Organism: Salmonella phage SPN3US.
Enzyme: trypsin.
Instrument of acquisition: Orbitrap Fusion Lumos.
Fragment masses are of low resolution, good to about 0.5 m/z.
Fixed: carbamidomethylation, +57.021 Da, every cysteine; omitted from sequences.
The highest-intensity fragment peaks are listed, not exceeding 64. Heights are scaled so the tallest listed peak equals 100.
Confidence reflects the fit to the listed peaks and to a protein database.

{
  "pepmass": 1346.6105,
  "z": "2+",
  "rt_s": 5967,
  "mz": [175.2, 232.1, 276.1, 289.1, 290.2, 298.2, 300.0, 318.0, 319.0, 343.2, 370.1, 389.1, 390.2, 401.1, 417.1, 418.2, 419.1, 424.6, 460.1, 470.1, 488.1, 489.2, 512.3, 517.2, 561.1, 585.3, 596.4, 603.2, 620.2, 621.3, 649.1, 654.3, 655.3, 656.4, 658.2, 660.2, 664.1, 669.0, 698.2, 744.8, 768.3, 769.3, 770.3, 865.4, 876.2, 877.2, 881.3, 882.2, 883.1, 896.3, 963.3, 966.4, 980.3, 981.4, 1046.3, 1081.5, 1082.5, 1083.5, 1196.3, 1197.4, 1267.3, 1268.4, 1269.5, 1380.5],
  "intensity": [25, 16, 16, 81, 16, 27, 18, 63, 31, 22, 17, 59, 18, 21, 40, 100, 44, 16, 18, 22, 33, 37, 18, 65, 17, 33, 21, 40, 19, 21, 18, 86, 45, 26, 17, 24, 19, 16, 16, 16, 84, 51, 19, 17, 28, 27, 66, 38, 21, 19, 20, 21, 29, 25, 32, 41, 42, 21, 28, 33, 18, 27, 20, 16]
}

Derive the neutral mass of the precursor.
2691.206 Da; that is (m/z − 1.00728) times 2.

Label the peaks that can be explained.
232.1 is y2, 289.1 is y3, 418.2 is y4, 517.2 is y5, 654.3 is y6, 768.3 is y7, 881.3 is y8, 1081.5 is y10, 1380.5 is y13, 865.4 is y16(2+), 318.0 is b3, 417.1 is b4, 488.1 is b5, 603.2 is b6, 876.2 is b8, 963.3 is b9, 1197.4 is b11, 401.1 is y4-NH3, 300.0 is b3-H2O, 470.1 is b5-H2O, 389.1 is a4, 460.1 is a5, 655.3 is y6 13C, 769.3 is y7 13C, 882.2 is y8 13C

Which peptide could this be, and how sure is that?
SDDVADCLSYADIADTVINHVEGGR
Match confidence: 99%
Could also be: none

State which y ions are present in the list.
y2, y3, y4, y5, y6, y7, y8, y10, y13 and y16.

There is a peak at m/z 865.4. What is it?
Peak at m/z 865.4, assigned y16(2+): the last 16 residues (YADIADTVINHVEGGR), charge 2+.

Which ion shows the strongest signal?
The ion at m/z 418.2 is y4, corresponding to the last 4 residues (EGGR), charge 1+.

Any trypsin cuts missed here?
No.